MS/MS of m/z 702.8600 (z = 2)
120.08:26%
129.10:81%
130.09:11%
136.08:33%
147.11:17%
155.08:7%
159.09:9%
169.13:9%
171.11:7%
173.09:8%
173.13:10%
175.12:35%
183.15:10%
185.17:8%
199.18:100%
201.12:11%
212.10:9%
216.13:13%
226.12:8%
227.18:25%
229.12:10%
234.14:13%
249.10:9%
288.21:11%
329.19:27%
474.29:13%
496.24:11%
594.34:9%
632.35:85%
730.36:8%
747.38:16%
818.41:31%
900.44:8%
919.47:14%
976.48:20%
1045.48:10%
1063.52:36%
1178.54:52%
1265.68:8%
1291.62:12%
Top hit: ILDSGTADGTWLR
Chance of being right: 99%
Other candidates: n/a
Precursor mass error: +0.7 ppm
Share of listed intensity explained: 60%
Bond coverage: 11 of 12
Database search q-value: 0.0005
Observed mass: 1403.705 Da
Residues the ladder does not order: G9-T10
Annotated peaks:
120.08:26% "?"
129.10:81% "?"
130.09:11% "?"
136.08:33% "?"
147.11:17% "?"
155.08:7% "int TA-H2O"
159.09:9% "imm. W"
169.13:9% "?"
171.11:7% "?"
173.09:8% "int TA"
173.13:10% "?"
175.12:35% "y1"
183.15:10% "?"
185.17:8% "?"
199.18:100% "a2"
201.12:11% "int LD-CO"
212.10:9% "?"
216.13:13% "?"
226.12:8% "?"
227.18:25% "b2"
229.12:10% "int LD"
234.14:13% "?"
249.10:9% "?"
288.21:11% "y2"
329.19:27% "?"
474.29:13% "y3"
496.24:11% "?"
594.34:9% "?"
632.35:85% "y5"
730.36:8% "y6-NH3"
747.38:16% "y6"
818.41:31% "y7"
900.44:8% "?"
919.47:14% "y8"
976.48:20% "y9"
1045.48:10% "?"
1063.52:36% "y10"
1178.54:52% "y11"
1265.68:8% "?"
1291.62:12% "y12"

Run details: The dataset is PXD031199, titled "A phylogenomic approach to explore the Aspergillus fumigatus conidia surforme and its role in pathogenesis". Recorded for this sample: material: conidial surface peptides (trypsin shaving); medium: potato dextrose agar. Proteolysis was carried out with trypsin. Acquired on Q Exactive HF.